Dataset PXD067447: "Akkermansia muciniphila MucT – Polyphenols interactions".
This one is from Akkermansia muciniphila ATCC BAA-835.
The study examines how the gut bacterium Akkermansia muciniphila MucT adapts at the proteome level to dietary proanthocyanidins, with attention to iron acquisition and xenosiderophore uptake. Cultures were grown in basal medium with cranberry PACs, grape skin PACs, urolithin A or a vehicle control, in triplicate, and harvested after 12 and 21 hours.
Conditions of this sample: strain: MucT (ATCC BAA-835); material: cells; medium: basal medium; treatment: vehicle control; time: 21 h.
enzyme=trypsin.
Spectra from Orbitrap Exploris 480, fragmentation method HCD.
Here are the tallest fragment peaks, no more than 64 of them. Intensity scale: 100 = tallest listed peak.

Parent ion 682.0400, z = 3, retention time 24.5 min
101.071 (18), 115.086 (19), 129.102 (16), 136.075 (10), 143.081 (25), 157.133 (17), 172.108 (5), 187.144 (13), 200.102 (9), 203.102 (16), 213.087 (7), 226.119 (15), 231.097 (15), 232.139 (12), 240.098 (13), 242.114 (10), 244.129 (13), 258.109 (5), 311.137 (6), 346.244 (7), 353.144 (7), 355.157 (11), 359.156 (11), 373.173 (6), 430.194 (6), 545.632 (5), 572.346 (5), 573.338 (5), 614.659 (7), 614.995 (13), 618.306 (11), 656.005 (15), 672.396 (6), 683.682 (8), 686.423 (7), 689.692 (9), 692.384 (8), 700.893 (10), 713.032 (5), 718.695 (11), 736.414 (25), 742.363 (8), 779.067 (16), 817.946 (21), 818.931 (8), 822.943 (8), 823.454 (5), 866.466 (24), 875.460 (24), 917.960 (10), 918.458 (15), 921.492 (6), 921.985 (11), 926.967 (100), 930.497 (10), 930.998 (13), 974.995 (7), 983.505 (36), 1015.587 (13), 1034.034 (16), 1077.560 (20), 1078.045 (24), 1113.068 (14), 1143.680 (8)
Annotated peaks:
232.139: y2 +GR
573.338: y5 +LLD
686.423: y6 +L
822.943: y15++
866.466: y16++ +S
930.497: y17++ +Q
921.492: y17-H2O++
921.985: y17-NH3++
157.133: a2
101.071: Q immonium
930.998: y17++ isotope
Peptide matches:
  AIQSGTSEKEAQKLLLDGR (90%)
Chemical formula: C86H150N26O31; Matched intensity: 15%; Bond coverage: 6 of 18; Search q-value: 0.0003; Source protein: SLA1 homology domain-containing protein (Amuc_1423, B2UKX2)
Looks chimeric with: AATEQASTICDYAQEKGEVIRDKAK, charge 4, m/z 682.09; its peaks: b2 143.081, b3 244.129, y3 346.244, b4 373.173, y9 1015.587, y10 1143.680